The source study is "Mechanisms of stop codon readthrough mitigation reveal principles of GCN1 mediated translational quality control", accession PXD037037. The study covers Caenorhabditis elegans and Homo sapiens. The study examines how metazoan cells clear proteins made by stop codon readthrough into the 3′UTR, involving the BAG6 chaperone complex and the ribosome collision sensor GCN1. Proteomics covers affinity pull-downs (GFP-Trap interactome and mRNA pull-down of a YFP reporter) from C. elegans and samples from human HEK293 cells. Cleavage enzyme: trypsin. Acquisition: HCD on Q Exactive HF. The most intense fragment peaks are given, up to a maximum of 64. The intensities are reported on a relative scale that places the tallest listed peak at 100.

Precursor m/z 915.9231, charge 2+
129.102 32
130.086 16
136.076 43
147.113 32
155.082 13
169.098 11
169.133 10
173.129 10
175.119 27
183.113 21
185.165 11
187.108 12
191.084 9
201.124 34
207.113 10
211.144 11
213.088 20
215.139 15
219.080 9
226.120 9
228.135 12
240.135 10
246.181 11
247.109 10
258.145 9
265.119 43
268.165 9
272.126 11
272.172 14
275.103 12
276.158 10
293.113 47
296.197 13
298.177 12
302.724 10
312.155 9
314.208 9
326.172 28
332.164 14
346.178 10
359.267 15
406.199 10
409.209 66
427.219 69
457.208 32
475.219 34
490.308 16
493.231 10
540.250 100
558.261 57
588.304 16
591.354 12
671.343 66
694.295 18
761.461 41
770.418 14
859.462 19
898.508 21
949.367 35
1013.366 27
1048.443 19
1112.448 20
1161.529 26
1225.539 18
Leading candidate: EYLSILVGM[Oxidation]DTSDDEK
Estimated confidence: 99%
Molecular formula: C77H123N17O32S
Calculated mass: 1829.8241 Da
Share of listed intensity explained: 33%
From protein: UDP-Glucose Glycoprotein glucosylTransferase (uggt-1, Q9GPA0)
Protein positions: 393-408
Protein's organism: Caenorhabditis elegans
Observed mass: 1829.832 Da
Residues whose order the peaks leave open: E1-Y2, G8-D10, T11-D14
Assignments:
- 293.113: b2
- 136.076: immonium Y
- 265.119: a2
- 475.219: b4-H2O
- 129.102: y1-H2O
- 147.113: y1
- 1013.366: y9
- 1161.529: y11-CH4SO
- 1112.448: y10
- 1048.443: y10-CH4SO
- 1225.539: y11
- 694.295: y6
- 130.086: y1-NH3
- 588.304: b5-H2O
- 296.197: internal LSI-H2O
- 275.103: b2-H2O
- 493.231: b4
- 276.158: y2
- 406.199: b3
- 258.145: y2-H2O
- 314.208: internal LSI